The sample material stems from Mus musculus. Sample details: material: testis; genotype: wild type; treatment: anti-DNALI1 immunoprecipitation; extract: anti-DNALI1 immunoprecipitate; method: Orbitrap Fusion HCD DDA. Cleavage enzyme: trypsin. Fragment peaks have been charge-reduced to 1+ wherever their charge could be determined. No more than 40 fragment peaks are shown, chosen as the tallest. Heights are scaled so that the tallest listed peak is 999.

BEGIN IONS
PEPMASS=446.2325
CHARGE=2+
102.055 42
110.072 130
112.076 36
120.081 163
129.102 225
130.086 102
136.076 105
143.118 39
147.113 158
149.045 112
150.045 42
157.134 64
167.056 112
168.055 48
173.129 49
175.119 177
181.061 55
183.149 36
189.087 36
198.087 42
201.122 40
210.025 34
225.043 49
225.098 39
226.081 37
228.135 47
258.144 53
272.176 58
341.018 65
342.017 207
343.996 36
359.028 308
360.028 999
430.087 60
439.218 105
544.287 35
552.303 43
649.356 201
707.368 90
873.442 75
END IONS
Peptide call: QNPLYEK
Certainty: 99%
Modifications: none | Calculated monoisotopic mass: 890.4498 Da | Mass error: +0.7 ppm | Intensity explained: 25% | Cleavages seen: 4 of 6 | Precursor neutral mass: 890.450 Da | Residues whose order the peaks leave open: Q1-N2, Y5-E6
Marked peaks: immonium E at 102.06 | y1-H2O at 129.10 | y1-NH3 at 130.09 | immonium Y at 136.08 | y1 at 147.11 | b2-H2O at 225.10 | b2-NH3 at 226.08 | y2-H2O at 258.14 | y3 at 439.22 | y4 at 552.30 | y5 at 649.36